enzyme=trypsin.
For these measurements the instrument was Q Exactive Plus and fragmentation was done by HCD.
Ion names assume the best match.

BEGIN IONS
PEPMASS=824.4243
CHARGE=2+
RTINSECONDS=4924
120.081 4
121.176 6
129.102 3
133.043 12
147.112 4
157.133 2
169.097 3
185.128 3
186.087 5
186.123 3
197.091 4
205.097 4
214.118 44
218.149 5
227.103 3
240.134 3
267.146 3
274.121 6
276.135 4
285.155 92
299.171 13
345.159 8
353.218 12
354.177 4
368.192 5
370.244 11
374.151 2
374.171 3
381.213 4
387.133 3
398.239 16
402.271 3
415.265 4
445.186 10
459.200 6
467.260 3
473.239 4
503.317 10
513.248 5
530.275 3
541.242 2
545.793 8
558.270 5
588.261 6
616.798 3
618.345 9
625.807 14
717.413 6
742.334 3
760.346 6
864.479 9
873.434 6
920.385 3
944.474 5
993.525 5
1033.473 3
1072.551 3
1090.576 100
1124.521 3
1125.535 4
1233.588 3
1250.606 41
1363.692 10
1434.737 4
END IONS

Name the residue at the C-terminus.
That is lysine (K).

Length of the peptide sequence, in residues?
15 amino acid residues.

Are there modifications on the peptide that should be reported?
Yes, record carbamidomethylation on C5.

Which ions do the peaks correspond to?
147.112 y1 +K, 218.149 y2 +A, 402.271 y4 +AL, 503.317 y5 +T, 618.345 y6 +D, 717.413 y7 +V, 864.479 y8 +F, 993.525 y9 +E, 1090.576 y10 +P, 545.793 y10^2+, 1250.606 y11 +C[+57.0215], 625.807 y11^2+, 1363.692 y12 +L, 1434.737 y13 +A, 214.118 b2 +VN, 285.155 b3 +A, 398.239 b4 +L, 558.270 b5 +C[+57.0215], 129.102 y1-H2O, 1233.588 y11-NH3, 616.798 y11-H2O^2+, 197.091 b2-NH3, 267.146 b3-H2O, 381.213 b4-NH3, 541.242 b5-NH3, 186.123 a2, 370.244 a4, 530.275 a5, 157.133 AL-CO internal, 185.128 AL internal, 186.087 NA internal, 227.103 PE internal, 274.121 LC[+57.0215] internal, 299.171 NAL internal, 345.159 ALC[+57.0215] internal, 374.171 PEF internal, 387.133 C[+57.0215]PE internal, 459.200 NALC[+57.0215] internal, 473.239 PEFV internal, 588.261 PEFVD internal, 120.081 immonium F, 133.043 immonium C(cam)

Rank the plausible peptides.
VNALC[+57.0215]PEFVDTALAK (secure, 99%)

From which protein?
Enoyl reductase (ER) domain-containing protein (AXG93_4875s1150, A0A176WQ20), residues 259 to 273; the same sequence is also encoded elsewhere (other genes: 1).